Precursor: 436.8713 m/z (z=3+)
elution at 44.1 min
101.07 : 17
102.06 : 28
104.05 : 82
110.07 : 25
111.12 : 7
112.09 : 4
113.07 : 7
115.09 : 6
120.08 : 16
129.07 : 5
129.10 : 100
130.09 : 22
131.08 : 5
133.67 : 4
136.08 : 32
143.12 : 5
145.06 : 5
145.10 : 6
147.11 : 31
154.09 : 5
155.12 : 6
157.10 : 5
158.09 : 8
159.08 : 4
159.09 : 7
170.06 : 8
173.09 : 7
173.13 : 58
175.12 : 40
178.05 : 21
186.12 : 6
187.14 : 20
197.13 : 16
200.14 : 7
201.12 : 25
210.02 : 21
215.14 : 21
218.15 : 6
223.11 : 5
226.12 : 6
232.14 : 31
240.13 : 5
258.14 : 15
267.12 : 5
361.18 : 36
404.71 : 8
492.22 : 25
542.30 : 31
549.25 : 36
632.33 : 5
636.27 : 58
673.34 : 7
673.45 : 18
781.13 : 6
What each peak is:
175.12,y1 +R
232.14,y2 +G
361.18,y3 +E
492.22,y4 +M
549.25,y5 +G
636.27,y6 +S
542.30,b5
673.34,b6 +M
158.09,y1-NH3
226.12,b2-NH3
113.07,b2-H2O++
102.06,immonium E
104.05,immonium M
112.09,immonium R-NH3
ID: KNVEAMSGMEGR
Conf.: 0.99
Molecular formula: C51H89N17O19S2
Precursor error: -3.2 ppm

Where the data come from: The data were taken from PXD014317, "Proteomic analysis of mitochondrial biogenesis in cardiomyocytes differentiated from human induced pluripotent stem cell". Organisms in this study: Homo sapiens and Mus musculus. Experimental condition: material: iPSC-derived cardiomyocytes; time: day 105 of differentiation; extract: mitochondria-enriched protein extract. The digest was prepared with trypsin. MS used: Q Exactive.